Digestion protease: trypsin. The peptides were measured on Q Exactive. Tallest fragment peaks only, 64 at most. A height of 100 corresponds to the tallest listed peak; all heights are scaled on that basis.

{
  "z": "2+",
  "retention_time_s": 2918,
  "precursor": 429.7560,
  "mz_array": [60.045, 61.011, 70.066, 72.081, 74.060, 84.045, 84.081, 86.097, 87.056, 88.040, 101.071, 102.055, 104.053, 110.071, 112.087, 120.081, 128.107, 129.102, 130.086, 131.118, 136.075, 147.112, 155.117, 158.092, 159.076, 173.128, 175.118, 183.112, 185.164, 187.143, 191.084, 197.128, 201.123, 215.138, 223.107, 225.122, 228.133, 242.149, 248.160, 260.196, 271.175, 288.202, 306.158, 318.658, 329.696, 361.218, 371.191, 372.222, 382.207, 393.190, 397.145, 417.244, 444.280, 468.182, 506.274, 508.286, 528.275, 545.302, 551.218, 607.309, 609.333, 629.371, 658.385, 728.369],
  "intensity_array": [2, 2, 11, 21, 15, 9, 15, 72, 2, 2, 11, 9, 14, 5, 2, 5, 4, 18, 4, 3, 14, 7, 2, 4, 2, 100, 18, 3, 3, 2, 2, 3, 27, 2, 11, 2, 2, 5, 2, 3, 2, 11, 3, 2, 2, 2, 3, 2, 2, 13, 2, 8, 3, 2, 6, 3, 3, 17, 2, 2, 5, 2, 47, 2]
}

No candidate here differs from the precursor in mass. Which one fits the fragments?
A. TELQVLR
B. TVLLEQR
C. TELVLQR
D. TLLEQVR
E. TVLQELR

E
Matching b and y ions: 2 for A, 5 for B, 1 for C, 2 for D and 7 for E.

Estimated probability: 0.98
Fragment ions: 72.081 [imm. V]; 74.060 [a1]; 84.045 [imm. E-H2O]; 86.097 [imm. L/I]; 101.071 [imm. Q]; 102.055 [imm. E]; 112.087 [imm. R-NH3]; 158.092 [y1-NH3]; 173.128 [a2]; 175.118 [y1]; 183.112 [b2-H2O]; 201.123 [b2]; 242.149 [int(LQ)]; 271.175 [y2-NH3]; 288.202 [y2]; 329.696 [y5 2+]; 371.191 [int(LQE)]; 417.244 [y3]; 528.275 [y4-NH3]; 545.302 [y4]; 658.385 [y5]